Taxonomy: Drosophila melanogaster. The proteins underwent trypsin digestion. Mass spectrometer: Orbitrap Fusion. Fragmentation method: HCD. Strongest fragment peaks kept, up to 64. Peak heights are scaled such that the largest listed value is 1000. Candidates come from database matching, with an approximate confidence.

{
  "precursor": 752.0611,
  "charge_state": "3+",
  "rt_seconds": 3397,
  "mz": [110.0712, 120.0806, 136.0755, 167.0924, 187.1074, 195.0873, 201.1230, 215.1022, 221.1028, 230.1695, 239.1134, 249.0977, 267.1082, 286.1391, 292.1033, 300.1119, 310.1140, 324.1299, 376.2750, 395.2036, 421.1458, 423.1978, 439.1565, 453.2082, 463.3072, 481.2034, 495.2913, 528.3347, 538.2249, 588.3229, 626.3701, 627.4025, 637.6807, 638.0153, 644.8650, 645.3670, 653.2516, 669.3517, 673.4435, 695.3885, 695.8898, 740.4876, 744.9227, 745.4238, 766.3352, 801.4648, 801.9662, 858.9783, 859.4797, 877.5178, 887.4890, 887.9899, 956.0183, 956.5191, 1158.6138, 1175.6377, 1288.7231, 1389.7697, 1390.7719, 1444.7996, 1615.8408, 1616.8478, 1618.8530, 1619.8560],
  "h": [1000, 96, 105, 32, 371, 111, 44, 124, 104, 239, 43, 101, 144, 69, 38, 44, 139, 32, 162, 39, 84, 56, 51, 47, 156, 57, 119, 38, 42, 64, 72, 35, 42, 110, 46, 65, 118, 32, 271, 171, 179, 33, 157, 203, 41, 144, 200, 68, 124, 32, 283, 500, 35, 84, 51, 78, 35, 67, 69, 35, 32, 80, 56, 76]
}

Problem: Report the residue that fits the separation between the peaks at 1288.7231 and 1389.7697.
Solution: The difference is 101.0466, which corresponds to threonine (T), residue mass 101.0477.

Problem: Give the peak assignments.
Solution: 376.2750 -> y1; 463.3072 -> y2; 673.4435 -> y4; 495.2913 -> y6 2+; 1175.6377 -> y8; 588.3229 -> y8 2+; 1288.7231 -> y9; 644.8650 -> y9 2+; 1389.7697 -> y10; 695.3885 -> y10 2+; 744.9227 -> y11 2+; 801.4648 -> y12 2+; 858.9783 -> y13 2+; 887.4890 -> y14 2+; 956.0183 -> y15 2+; 637.6807 -> y15 3+; 215.1022 -> b2; 481.2034 -> b4; 538.2249 -> b5; 653.2516 -> b6; 766.3352 -> b7; 1158.6138 -> y8-NH3; 187.1074 -> a2; 453.2082 -> a4; 167.0924 -> int. HG-CO; 195.0873 -> int. HG; 201.1230 -> int. VT; 239.1134 -> int. EH-CO; 249.0977 -> int. EH-H2O; 267.1082 -> int. EH; 286.1391 -> int. GDI; 310.1140 -> int. HGD; 324.1299 -> int. EHG; 423.1978 -> int. VEHG; 439.1565 -> int. EHGD; 110.0712 -> immonium H; 230.1695 -> whole tag; 645.3670 -> y9 2+ 13C; 695.8898 -> y10 2+ 13C; 745.4238 -> y11 2+ 13C; 801.9662 -> y12 2+ 13C; 859.4797 -> y13 2+ 13C; 887.9899 -> y14 2+ 13C; 1390.7719 -> y10 13C

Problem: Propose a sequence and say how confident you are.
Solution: DVEHGDIVTIGEC[+57.0215]RPLSK[+229.1629] (0.99)